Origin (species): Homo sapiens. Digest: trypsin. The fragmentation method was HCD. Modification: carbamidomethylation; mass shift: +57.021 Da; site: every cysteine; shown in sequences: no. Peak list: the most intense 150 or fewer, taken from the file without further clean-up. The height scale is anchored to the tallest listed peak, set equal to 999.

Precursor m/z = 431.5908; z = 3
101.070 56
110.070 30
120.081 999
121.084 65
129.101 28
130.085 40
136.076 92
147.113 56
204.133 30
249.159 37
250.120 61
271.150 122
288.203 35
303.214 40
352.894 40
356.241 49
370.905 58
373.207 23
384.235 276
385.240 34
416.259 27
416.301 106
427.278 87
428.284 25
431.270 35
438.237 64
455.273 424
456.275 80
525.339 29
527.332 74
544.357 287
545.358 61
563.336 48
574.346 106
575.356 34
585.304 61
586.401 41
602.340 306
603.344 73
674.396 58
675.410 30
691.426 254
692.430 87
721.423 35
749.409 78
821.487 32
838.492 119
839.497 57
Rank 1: RNLAFFQLRK, probability 0.99
Mods: none; Elemental formula: C60H97N19O13; Matched intensity: 83%; Backbone bonds with an ion: 8 of 9; Source protein: Inhibitor of nuclear factor kappa-B kinase subunit beta (IKBKB, O14920); Neutral mass: 1291.751 Da; Residues whose order the peaks leave open: R1-N2
Peak labels:
- Imm-Q, 101.070
- Imm-F, 120.081
- Imm-F isotope, 121.084
- y(1)-H2O, 129.101
- y(1)-NH3, 130.085
- y(1), 147.113
- b(2), 271.150
- y(2), 303.214
- a(3), 356.241
- b(3), 384.235
- b(3) isotope, 385.240
- y(3), 416.301
- a(4), 427.278
- a(4) isotope, 428.284
- b(4), 455.273
- b(4) isotope, 456.275
- y(4)-NH3, 527.332
- y(4), 544.357
- y(4) isotope, 545.358
- a(5), 574.346
- b(5), 602.340
- b(5) isotope, 603.344
- y(5)-NH3, 674.396
- y(5), 691.426
- y(5) isotope, 692.430
- b(6), 749.409
- y(6), 838.492
- y(6) isotope, 839.497